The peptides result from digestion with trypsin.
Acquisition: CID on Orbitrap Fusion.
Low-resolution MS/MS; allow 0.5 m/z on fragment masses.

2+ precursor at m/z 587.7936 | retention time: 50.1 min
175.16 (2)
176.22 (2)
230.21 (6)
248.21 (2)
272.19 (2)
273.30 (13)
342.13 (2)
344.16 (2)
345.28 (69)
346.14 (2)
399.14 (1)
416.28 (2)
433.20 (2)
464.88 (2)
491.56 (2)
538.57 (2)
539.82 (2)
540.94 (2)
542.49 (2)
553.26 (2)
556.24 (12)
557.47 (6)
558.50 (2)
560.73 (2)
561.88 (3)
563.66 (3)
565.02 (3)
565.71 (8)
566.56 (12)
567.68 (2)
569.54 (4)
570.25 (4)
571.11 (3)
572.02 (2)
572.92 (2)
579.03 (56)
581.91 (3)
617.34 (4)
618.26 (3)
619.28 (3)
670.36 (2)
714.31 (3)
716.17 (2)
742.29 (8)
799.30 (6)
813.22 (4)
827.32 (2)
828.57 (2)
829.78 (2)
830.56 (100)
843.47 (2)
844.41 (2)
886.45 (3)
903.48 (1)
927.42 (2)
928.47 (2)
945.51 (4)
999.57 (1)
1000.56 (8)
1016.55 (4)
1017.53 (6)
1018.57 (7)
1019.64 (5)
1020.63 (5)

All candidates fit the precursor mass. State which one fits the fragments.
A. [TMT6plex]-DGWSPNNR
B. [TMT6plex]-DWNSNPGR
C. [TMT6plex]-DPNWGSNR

Option C. Tally of matched b and y ions: 5 for A, 4 for B and 10 for C.

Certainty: secure
Peak assignments:
- 175.16: y_1
- 619.28: y_5
- 830.56: y_7
- 345.28: b_1
- 556.24: b_3
- 742.29: b_4
- 799.30: b_5
- 886.45: b_6
- 1000.56: b_7
- 579.03: prec-H2O^2+